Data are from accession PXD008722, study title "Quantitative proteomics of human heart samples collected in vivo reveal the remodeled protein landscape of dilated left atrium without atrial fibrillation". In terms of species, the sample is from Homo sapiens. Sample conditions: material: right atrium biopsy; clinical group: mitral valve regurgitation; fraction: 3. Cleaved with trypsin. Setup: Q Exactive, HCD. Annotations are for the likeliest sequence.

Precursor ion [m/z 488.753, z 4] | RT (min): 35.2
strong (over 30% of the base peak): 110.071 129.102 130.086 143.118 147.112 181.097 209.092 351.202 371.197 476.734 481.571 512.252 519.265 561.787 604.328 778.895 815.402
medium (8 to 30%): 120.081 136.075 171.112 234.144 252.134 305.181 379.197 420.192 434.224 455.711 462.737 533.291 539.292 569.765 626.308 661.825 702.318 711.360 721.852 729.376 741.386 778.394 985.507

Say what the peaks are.
147.112 -> y1; 234.144 -> y2; 305.181 -> y3; 434.224 -> y4; 533.291 -> y5; 604.328 -> y6; 741.386 -> y7; 371.197 -> y7^2+; 721.852 -> y13^2+; 481.571 -> y13^3+; 778.394 -> y14^2+; 519.265 -> y14^3+; 129.102 -> y1-H2O; 130.086 -> y1-NH3; 209.092 -> b2-H2O; 379.197 -> b4-H2O; 815.402 -> b15-H2O^2+; 143.118 -> internal AV-CO; 171.112 -> internal AV; 110.071 -> imm(H); 120.081 -> imm(F); 778.895 -> y14^2+ iso1

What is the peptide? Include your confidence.
EPAVIGRPDFEHAVEASK
Reliability: 0.99
Runners-up: none

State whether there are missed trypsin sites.
No site was missed.

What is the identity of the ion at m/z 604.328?
The ion at m/z 604.328 is y6, corresponding to the last 6 residues (AVEASK), charge 1+.

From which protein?
Nebulette (NEBL, O76041), residues 207 to 224.